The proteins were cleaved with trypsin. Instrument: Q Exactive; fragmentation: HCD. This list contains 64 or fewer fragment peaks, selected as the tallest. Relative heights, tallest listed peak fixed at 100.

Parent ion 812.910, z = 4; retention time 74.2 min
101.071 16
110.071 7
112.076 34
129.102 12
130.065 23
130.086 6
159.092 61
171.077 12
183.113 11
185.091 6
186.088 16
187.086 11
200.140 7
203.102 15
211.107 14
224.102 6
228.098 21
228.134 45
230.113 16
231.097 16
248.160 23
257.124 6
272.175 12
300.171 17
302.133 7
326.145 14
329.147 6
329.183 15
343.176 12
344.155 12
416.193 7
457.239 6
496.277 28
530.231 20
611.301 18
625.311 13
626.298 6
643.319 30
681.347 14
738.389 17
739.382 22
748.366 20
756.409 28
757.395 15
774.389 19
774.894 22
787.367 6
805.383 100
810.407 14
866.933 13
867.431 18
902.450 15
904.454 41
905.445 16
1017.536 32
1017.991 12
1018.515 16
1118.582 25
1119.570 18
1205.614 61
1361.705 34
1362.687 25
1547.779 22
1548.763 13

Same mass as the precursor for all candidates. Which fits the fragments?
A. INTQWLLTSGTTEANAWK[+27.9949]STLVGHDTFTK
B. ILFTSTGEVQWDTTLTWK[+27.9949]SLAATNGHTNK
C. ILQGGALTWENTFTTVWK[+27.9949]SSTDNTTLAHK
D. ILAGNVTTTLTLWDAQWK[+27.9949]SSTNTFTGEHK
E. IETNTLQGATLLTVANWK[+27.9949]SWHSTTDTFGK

A fits best. Matched b and y ion counts: 20 for A, 0 for B, 0 for C, 0 for D and 1 for E.

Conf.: high
Peak identities:
Imm-Q	101.071
Imm-H	110.071
y1-H2O	129.102
y1-NH3	130.086
Imm-W	159.092
int(TT-H2O)	185.091
int(AN)	186.088
a2	200.140
int(TT)	203.102
b2-NH3	211.107
b2	228.134
int(TQ)	230.113
int(TE)	231.097
y2	248.160
int(ANA)	257.124
int(WL-CO)	272.175
int(WL)	300.171
int(TEA)	302.133
int(NTQ-H2O)	326.145
b3	329.183
int(WK[+27.9949])	343.176
int(NTQ)	344.155
int(TQW)	416.193
b4	457.239
y4	496.277
y5	611.301
b5-H2O	625.311
b5-NH3	626.298
b5	643.319
y12++	681.347
b6-H2O	738.389
b6-NH3	739.382
y6	748.366
b6	756.409
y13++	774.389
y13++ M+1	774.894
y7-H2O	787.367
y7	805.383
y15++	866.933
y15++ M+1	867.431
y16++	902.450
y8	904.454
y9	1017.536
y10	1118.582
y11	1205.614
y12	1361.705
y13	1547.779